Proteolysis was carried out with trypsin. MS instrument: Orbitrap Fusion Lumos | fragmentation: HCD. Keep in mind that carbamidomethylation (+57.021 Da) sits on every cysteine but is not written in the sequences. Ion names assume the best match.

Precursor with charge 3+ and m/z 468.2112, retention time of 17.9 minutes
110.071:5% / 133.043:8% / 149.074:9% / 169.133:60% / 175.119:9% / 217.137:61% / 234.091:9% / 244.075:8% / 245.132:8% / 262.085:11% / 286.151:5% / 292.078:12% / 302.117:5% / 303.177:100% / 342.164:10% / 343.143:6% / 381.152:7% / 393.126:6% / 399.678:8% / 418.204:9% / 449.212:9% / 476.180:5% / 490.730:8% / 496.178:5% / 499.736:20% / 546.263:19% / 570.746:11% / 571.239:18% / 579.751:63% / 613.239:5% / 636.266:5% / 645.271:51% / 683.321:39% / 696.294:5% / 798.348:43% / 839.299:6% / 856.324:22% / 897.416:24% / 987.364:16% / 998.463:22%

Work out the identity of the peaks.
- y1 +R, 175.119
- y2 +Q, 303.177
- y3 +D, 418.204
- y4 +Q, 546.263
- y5 +H, 683.321
- y5²⁺, 342.164
- y6 +D, 798.348
- y6²⁺, 399.678
- y7 +V, 897.416
- y7²⁺, 449.212
- y8 +T, 998.463
- y8²⁺, 499.736
- y9²⁺ +C, 579.751
- y10²⁺ +M, 645.271
- b2 +IM, 245.132
- y2-NH3, 286.151
- y8-H2O²⁺, 490.730
- y9-H2O²⁺, 570.746
- y9-NH3²⁺, 571.239
- y10-H2O²⁺, 636.266
- a2, 217.137
- int. CT-CO, 234.091
- int. CT-H2O, 244.075
- int. CT, 262.085
- int. MC, 292.078
- int. DHQ, 381.152
- int. MCT, 393.126
- int. CTVD, 476.180
- int. DHQD, 496.178
- Imm-H, 110.071
- Imm-C(cam), 133.043

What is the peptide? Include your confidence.
1. IMCTVDHQDQR [0.99]

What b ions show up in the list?
b2.

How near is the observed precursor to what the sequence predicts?
Computed m/z 468.2116, giving -0.8 ppm error.

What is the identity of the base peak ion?
You are looking at y2 at m/z 303.177, which corresponds to the last 2 residues (QR), charge 1+.